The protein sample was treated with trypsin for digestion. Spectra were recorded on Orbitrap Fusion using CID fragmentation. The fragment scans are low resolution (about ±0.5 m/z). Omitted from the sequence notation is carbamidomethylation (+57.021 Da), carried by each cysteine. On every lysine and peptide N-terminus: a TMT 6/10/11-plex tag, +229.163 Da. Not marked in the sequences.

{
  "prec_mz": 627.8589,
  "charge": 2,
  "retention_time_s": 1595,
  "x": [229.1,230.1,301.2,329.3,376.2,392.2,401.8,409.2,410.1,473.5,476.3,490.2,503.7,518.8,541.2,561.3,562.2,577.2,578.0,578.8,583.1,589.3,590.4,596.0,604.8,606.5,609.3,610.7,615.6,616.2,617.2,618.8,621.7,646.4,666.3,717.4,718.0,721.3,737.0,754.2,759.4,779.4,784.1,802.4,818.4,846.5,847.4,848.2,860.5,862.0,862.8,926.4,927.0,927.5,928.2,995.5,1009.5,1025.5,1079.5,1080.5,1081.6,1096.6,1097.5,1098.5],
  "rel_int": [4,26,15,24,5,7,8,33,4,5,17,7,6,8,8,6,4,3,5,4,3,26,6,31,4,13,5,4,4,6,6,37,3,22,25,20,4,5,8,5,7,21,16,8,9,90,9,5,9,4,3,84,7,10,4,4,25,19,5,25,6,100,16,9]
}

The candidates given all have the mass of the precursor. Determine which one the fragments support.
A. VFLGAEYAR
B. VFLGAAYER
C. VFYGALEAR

A; VFLGAEYAR.

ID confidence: 0.99
Annotation:
m/z 229.1: y2-NH3+
m/z 301.2: a1+
m/z 329.3: b1+
m/z 392.2: y3-NH3+
m/z 409.2: y3+
m/z 410.1: y3+ isotope
m/z 476.3: b2+
m/z 561.3: a3+
m/z 589.3: b3+
m/z 590.4: b3+ isotope
m/z 609.3: y5+
m/z 618.8: prec-H2O++
m/z 646.4: b4+
m/z 666.3: y6+
m/z 717.4: b5+
m/z 779.4: y7+
m/z 818.4: a6+
m/z 846.5: b6+
m/z 847.4: b6+ isotope
m/z 926.4: y8+
m/z 1009.5: b7+
m/z 1080.5: b8+
m/z 1081.6: b8+ isotope